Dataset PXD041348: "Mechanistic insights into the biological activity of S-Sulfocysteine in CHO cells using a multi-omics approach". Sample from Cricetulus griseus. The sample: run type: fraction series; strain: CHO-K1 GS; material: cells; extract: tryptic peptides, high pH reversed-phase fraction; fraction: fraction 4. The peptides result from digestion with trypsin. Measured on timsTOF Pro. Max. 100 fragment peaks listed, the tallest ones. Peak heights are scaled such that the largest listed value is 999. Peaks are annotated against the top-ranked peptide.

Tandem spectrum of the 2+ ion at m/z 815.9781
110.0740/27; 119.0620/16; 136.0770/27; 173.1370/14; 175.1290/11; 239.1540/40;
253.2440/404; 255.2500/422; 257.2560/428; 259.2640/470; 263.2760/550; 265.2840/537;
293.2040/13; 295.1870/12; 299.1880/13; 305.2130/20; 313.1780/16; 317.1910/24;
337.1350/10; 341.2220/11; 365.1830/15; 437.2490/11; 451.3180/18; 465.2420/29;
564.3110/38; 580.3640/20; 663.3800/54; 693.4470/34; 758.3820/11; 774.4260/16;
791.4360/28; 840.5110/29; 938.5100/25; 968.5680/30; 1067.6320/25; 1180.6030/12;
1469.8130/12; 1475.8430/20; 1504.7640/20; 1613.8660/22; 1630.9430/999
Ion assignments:
305.21: whole tag
437.25: a1
451.32: y1
465.24: b1
564.31: b2
580.36: y2
663.38: b3
693.45: y3
791.44: b4
840.51: y4
938.51: b5
968.57: y5
1067.63: y6
1630.94: p
What it could be:
  [+304.2071]-C[+57.0215]VVQFLEK[+304.2071], 0.90
Chemical formula: C62[13C]14H125N13[15N]4O19S | Monoisotopic mass: 1629.9409 Da | Cleavages seen: 7 of 7 | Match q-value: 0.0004 | Measured neutral mass: 1629.942 Da | Peptide ends: one end was not made by the enzyme | Stretches of unproven order: none